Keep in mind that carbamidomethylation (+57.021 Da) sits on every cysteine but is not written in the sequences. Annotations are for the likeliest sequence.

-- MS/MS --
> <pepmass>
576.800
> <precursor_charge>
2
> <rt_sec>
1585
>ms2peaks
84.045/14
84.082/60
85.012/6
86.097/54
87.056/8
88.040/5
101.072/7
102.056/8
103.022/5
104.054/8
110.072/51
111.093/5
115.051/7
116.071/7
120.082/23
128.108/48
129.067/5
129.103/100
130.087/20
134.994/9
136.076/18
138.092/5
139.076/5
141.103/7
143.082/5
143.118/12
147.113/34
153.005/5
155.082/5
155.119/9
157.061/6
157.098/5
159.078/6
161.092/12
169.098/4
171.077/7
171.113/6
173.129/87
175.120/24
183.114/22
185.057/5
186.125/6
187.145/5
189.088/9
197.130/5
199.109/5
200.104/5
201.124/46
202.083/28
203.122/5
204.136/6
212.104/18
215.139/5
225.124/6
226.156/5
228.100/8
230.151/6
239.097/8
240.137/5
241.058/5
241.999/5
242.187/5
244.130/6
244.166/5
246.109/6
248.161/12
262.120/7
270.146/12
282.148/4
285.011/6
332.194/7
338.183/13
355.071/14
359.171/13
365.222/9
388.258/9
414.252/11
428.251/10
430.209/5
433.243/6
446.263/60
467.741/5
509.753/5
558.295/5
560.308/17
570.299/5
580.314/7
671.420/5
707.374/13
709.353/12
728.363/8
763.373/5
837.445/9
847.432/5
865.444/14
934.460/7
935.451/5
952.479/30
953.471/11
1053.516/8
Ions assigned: 147.11 = y1; 248.16 = y2; 446.26 = y4; 560.31 = y5; 707.37 = y6; 865.44 = y8; 952.48 = y9; 1053.52 = y10; 201.12 = b2; 129.10 = y1-18; 130.09 = y1-17; 230.15 = y2-18; 428.25 = y4-18; 847.43 = y8-18; 934.46 = y9-18; 935.45 = y9-17; 467.74 = y9-18(2+); 183.11 = b2-18; 270.15 = b3-18; 173.13 = a2; 228.10 = int. TSG-18; 246.11 = int. TSG; 359.17 = int. FNP; 84.08 = Imm-K-17; 87.06 = Imm-N; 120.08 = Imm-F
Rank 1: VTSGTFNPTTK
Estimated probability: 0.99
Also possible: none in contention
PTMs: none | Elemental formula: C50H81N13O18 | Intensity explained: 48% | Bonds covered: 8 of 10 | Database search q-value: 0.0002 | Organism: Kuenenia stuttgartiensis | Neutral mass: 1151.585 Da

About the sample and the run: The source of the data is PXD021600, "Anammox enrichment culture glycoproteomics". The study covers Candidatus Kuenenia stuttgartensis and Candidatus Brocadia sapporoensis. Bead-beating lysis, TCA precipitation, reduction/alkylation, trypsin digestion, HLB desalting, optional ZIC glycopeptide enrichment or in-gel digestion; nanoLC C18 on Q Exactive Plus, DDA top10 (MS2 17K or 140K resolution). Digestion: trypsin. Fragmentation = HCD.